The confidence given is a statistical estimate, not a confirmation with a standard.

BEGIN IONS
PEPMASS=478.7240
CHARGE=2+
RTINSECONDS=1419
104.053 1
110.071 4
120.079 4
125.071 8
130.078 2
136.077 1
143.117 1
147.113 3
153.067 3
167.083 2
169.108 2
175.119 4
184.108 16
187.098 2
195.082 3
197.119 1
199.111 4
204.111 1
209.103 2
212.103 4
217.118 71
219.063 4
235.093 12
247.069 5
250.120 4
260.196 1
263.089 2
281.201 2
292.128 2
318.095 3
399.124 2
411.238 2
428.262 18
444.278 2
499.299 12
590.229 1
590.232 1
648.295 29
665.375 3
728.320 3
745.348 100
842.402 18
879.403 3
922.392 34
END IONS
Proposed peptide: NPPC[Methylthio]APVGR
How sure: 99%
Chemical formula: C39H65N13O11S2
Monoisotopic mass: 955.4368 Da
Source protein: Zona pellucida sperm-binding protein 4 (ZP4, A0AAD8G097)
Measured neutral mass: 955.433 Da
Ion assignments:
- y1, 175.119
- a2, 184.108
- b2, 212.103
- b3-NH3, 292.128
- internal-PC[Methylthio]A, 318.095
- y4-NH3, 411.238
- y4, 428.262
- y5, 499.299
- y6, 648.295
- y7-NH3, 728.320
- y7, 745.348
- y8, 842.402

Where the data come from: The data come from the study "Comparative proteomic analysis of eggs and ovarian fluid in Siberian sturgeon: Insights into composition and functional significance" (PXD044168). Species sampled: Acipenser baerii. Proteins were subjected to digestion with trypsin. Spectra were acquired on Orbitrap Exploris 480.